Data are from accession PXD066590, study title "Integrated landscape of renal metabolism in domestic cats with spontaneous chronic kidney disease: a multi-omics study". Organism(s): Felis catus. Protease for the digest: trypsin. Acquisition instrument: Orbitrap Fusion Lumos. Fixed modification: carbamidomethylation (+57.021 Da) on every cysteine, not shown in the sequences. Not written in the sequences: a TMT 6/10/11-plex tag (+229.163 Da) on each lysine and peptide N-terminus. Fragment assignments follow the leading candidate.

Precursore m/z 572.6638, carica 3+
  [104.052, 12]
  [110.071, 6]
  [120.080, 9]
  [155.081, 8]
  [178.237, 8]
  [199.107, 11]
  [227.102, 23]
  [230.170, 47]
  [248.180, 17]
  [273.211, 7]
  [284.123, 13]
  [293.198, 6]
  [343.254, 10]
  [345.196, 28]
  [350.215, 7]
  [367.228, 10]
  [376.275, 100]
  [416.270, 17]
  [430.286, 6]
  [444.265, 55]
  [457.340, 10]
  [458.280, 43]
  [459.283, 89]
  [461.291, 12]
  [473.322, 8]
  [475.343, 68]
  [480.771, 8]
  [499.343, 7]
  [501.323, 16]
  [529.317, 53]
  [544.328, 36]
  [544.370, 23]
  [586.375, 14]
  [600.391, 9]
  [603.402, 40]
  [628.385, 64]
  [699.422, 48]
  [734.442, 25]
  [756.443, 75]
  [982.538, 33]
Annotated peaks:
mz,ion
376.28,y(1)
475.34,y(2)
603.40,y(3)
734.44,y(4)
480.77,y(6)(2+)
345.20,b(1)
458.28,b(2)
529.32,b(3)
628.39,b(4)
699.42,b(5)
756.44,b(6)
982.54,b(8)
586.38,y(3)-NH3
430.29,a(2)
501.32,a(3)
600.39,a(4)
155.08,internal GP
199.11,internal PE-CO
227.10,internal PE
284.12,internal GPE
104.05,M immonium
230.17,intact tag
Candidate: DLAVAGPEMQVK
Conf.: 0.99
Mods: only the fixed ones; Elemental formula: C70[13C]8H132N16[15N]2O22S; Backbone bonds with an ion: 10 of 11; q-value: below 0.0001; Neutral mass: 1714.970 Da; Order not fixed by the main ion series: P7-E8